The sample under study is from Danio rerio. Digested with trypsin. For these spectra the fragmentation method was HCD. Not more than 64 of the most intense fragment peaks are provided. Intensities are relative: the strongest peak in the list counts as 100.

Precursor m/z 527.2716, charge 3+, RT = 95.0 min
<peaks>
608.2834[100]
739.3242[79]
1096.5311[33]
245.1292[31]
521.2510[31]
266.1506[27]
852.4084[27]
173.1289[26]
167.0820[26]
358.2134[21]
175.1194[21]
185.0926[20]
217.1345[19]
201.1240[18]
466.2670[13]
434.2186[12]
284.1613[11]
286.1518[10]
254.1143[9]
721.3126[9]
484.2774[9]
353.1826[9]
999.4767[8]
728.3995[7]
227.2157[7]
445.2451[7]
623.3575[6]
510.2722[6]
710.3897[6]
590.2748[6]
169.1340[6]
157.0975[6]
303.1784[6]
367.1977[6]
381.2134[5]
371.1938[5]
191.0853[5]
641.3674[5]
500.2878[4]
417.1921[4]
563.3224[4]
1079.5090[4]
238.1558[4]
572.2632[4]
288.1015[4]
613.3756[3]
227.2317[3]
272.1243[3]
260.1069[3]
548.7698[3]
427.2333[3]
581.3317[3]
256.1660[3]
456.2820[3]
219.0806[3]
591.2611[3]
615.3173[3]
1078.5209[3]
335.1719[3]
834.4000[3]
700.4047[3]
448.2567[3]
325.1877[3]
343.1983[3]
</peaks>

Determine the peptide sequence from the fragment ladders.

The 3+ precursor ion, m/z 527.2716, has neutral mass 1578.793 Da.

Stepping through the y ions from the C-terminus, beginning from water plus a proton (19.018):
y1 175.1194: +156.1016 = R
y2 303.1784: +128.0590 = Q
y3 434.2186: +131.0402 = M
y4 521.2510: +87.0324 = S
y5 608.2834: +87.0324 = S
y6 739.3242: +131.0408 = M
y7 852.4084: +113.0842 = L/I
y8 999.4767: +147.0683 = F
y9 1096.5311: +97.0544 = P
Remaining mass between the last y ion and MH+: 483.27 = a gap of unknown composition

b series (read from the N-terminus; start 1.007, a proton):
b2 201.1240: +200.1167 = possibly L/I + S, or T + V (order not shown)
b ion 484.2774: +283.1534 = a gap of unknown composition
b ion 581.3317: +97.0543 = P
b ion 728.3995: +147.0678 = F

These singly charged ions give only part of the sequence: {200.1167}{283.1534}PFLMSSMQR. L = Leu or Ile.

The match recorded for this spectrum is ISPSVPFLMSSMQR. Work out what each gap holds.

200.1167: IS, 200.116 by calculation
283.1534: PSV, 283.153 by calculation
Calculated mass 1578.790 Da; observed 1578.793 Da.

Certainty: firm
Annotation:
y5	608.2834
y6	739.3242
y9	1096.5311
internal PF	245.1292
y4	521.2510
internal PSV-H2O	266.1506
y7	852.4084
a2	173.1289
internal SP-H2O	167.0820
internal PFL	358.2134
y1	175.1194
internal SP	185.0926
internal PF-CO	217.1345
b2	201.1240
b5-H2O	466.2670
y3	434.2186
internal PSV	284.1613
y2-NH3	286.1518
internal SPS-H2O	254.1143
y6-H2O	721.3126
b5	484.2774
y8	999.4767
b7	728.3995
b7-H2O	710.3897
y5-H2O	590.2748
internal SP-CO	157.0975
y2	303.1784
b4-H2O	367.1977
internal PSVP	381.2134
internal SPSV	371.1938
internal MS-CO	191.0853
internal PSVPFL	641.3674
y3-NH3	417.1921
b6-H2O	563.3224
y9-NH3	1079.5090
internal SPS	272.1243
internal MQ	260.1069
y9²⁺	548.7698
b6	581.3317
a5	456.2820
internal MS	219.0806
y5-NH3	591.2611
y9-H2O	1078.5209
y7-H2O	834.4000
a7	700.4047